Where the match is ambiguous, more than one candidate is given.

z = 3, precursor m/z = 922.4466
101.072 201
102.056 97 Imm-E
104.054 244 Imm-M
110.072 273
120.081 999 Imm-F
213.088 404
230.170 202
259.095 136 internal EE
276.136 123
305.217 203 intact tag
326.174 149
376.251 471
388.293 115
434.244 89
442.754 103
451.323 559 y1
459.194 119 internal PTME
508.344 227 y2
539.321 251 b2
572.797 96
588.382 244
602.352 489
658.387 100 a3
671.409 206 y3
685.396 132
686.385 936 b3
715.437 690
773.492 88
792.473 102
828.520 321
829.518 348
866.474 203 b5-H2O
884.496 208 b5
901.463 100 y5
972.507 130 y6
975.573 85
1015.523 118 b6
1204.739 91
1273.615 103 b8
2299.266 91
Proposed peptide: [+304.2071]-SFFPTMEEMFGGGAADDYGK[+304.2071] - 0.99
Elemental formula: C112[13C]14H183N23[15N]4O38S2
Monoisotopic mass: 2764.3010 Da
Precursor error: +6.1 ppm
Backbone bonds with an ion: 10 of 19
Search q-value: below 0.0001
Source protein: Proline-rich protein 12 (Prr12, E9PYL2)
Organism: Mus musculus
Precursor neutral mass: 2764.318 Da
Order not fixed by the main ion series: S1-F2, P4-T5, M9-A14

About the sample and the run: The sample analysed here came from Mus musculus. Experimental condition: material: medial prefrontal cortex. The proteins had been digested by trypsin. The instrument was Orbitrap Fusion Lumos.